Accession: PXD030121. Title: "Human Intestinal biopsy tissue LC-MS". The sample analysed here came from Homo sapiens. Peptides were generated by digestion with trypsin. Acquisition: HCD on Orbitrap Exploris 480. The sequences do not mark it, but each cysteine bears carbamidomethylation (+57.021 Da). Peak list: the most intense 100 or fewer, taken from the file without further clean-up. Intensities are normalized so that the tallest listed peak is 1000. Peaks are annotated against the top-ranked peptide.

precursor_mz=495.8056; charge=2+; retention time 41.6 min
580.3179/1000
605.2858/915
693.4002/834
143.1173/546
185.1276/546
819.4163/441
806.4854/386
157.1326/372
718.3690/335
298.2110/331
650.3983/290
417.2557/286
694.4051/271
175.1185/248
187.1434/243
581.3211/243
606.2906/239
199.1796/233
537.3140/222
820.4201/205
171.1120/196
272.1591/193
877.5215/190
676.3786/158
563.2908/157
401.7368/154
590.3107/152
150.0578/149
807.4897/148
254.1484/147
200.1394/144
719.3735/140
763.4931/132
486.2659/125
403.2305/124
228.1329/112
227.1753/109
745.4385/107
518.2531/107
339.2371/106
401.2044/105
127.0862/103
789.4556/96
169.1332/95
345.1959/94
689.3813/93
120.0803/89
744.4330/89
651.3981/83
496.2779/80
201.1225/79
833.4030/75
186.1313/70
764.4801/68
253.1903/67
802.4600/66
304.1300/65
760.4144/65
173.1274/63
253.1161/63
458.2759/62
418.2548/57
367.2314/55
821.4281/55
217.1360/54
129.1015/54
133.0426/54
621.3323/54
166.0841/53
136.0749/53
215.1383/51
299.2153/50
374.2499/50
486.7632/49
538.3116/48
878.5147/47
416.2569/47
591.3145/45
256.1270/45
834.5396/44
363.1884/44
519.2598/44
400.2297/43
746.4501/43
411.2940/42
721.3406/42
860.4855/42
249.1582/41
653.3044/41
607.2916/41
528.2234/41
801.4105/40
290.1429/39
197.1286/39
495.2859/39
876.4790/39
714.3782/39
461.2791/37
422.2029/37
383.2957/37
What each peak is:
| m/z | ion |
|---|---|
| 580.3179 | y4 |
| 693.4002 | y5 |
| 185.1276 | b2 |
| 806.4854 | y6 |
| 157.1326 | a2 |
| 298.2110 | b3 |
| 417.2557 | y3 |
| 694.4051 | y5+i |
| 175.1185 | y1 |
| 581.3211 | y4+i |
| 877.5215 | y7 |
| 676.3786 | y5-NH3 |
| 563.2908 | y4-NH3 |
| 807.4897 | y6+i |
| 789.4556 | y6-NH3 |
| 186.1313 | b2+i |
| 418.2548 | y3+i |
| 136.0749 | immonium Y |
| 299.2153 | b3+i |
| 400.2297 | y3-NH3 |
| 411.2940 | b4 |
Possible sequences:
1. LAILYAK(carb)R [90%]
Calculated monoisotopic mass: 989.6022 Da; Precursor error: -5.6 ppm; Backbone bonds with an ion: 6 of 7; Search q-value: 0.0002; Order not fixed by the main ion series: A6-K7